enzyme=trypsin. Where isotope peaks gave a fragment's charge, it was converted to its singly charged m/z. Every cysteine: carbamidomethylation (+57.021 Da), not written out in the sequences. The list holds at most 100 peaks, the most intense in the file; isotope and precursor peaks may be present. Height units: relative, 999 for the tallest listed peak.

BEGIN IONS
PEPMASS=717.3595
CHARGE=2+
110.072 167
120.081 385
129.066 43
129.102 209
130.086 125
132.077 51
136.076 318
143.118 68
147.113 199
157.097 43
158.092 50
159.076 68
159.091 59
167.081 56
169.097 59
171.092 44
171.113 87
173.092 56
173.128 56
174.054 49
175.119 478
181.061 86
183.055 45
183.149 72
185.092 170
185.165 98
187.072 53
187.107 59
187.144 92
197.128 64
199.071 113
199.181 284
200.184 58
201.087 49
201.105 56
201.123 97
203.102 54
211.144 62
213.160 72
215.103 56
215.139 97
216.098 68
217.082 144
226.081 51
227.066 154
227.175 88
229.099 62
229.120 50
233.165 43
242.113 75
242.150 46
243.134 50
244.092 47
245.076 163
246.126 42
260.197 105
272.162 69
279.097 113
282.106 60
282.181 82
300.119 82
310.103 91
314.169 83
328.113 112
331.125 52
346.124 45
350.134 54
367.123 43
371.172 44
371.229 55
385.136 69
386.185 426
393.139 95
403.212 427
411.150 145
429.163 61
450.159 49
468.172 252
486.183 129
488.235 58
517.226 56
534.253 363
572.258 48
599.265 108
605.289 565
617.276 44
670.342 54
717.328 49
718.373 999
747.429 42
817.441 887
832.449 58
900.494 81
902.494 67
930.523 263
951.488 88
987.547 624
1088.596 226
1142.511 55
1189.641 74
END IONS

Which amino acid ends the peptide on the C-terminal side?
Arginine, i.e. R.

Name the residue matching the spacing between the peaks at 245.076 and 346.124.
Subtraction gives 101.048, which matches the residue mass of threonine (T) (101.048).

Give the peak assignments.
GL-CO internal at 143.12, y1-NH3 at 158.09, TG internal at 159.08, GL internal at 171.11, y1 at 175.12, TT-H2O internal at 185.09, LV-CO internal at 185.17, MP-CO internal at 201.11, TT internal at 203.10, LV internal at 213.16, a2 at 217.08, b2-H2O at 227.07, MP internal at 229.10, b2 at 245.08, TGL internal at 272.16, b3-H2O at 328.11, b3 at 346.12, TGLV internal at 371.23, y3-NH3 at 386.19, y3 at 403.21, b4-H2O at 429.16, b5-H2O at 486.18, y4-NH3 at 517.23, y4 at 534.25, b6-H2O at 599.27, y5 at 605.29, b6 at 617.28, y7 at 817.44, y8 at 930.52, y9 at 987.55, y10 at 1088.60, y11 at 1189.64

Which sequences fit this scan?
EDTTGLVLAMPMR, 99%

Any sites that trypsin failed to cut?
The peptide contains none.

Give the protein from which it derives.
SFRICE_012293 (SFRICE_012293, A0A2H1W9B9, Spodoptera frugiperda), residues 247 to 259 (shared; other genes: 2).

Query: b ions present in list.
b2, b3 and b6.